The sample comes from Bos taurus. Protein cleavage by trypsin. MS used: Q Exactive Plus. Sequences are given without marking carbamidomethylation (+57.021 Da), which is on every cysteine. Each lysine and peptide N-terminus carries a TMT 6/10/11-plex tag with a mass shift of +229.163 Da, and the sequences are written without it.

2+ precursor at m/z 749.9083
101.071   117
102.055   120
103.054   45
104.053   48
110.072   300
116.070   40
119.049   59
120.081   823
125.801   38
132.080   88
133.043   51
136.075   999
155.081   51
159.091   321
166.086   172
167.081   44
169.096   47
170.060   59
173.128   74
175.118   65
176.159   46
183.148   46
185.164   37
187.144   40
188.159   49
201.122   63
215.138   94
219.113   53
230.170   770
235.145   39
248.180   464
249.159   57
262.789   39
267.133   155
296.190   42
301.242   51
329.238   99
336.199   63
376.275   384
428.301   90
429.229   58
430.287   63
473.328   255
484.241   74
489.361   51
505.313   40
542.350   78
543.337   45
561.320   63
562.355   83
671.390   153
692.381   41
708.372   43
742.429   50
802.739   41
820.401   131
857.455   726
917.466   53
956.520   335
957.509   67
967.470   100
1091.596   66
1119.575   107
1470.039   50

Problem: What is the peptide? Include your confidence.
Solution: VVNEADVYITF
P(correct): 90%

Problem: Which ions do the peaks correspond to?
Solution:
immonium E	102.055
immonium F	120.081
immonium Y	136.075
y1	166.086
IT-CO internal	187.144
IT internal	215.138
cleaved tag	230.170
y2	267.133
a1	301.242
b1	329.238
b2	428.301
b3	542.350
b4	671.390
b5	742.429
b6	857.455
b7	956.520
a8	1091.596
b8	1119.575

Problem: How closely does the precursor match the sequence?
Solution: The m/z calculates to 749.9032, so the error is +6.8 ppm.

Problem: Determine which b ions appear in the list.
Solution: b1, b2, b3, b4, b5, b6, b7 and b8.

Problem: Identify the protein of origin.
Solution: Complement component 5 (C5, A0A0F6QMJ3), residues 259 to 269.